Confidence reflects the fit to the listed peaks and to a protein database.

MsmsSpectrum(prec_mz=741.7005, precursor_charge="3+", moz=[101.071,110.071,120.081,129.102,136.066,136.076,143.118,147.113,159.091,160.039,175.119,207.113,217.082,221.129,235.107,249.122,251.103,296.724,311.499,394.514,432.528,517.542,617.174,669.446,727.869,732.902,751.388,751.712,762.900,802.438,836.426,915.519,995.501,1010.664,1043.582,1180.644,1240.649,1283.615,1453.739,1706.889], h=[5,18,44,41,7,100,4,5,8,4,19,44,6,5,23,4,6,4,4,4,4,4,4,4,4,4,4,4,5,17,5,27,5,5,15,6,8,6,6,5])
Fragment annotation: 175.119 is y(1), 802.438 is y(7), 915.519 is y(8), 1043.582 is y(9), 1180.644 is y(10), 1453.739 is y(13), 762.900 is y(14)²⁺, 836.426 is y(15)²⁺, 235.107 is b(2), 207.113 is a(2), 217.082 is int(TD), 221.129 is int(TF-CO), 249.122 is int(TF), 101.071 is immonium Q, 110.071 is immonium H, 120.081 is immonium F, 136.076 is immonium Y
Candidates, best first: {"YATDTFAGLCHQLTNALVER": "90%"}
Modified residues: none
Mass error: +0.3 ppm
Share of listed intensity explained: 70%
Source protein: COP9 signalosome complex subunit 3 (COPS3, Q9UNS2)
Protein positions: 95-114
Order not fixed by the main ion series: Y1-A2, T3-T5, G8-C10, T14-E19

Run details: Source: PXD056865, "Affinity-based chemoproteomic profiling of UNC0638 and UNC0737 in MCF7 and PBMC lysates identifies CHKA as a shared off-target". This one is from Homo sapiens. The proteins underwent trypsin digestion. Spectra were acquired on Q Exactive. The peak lists were processed by MaxQuant, which moves fragments of known charge to their 1+ m/z.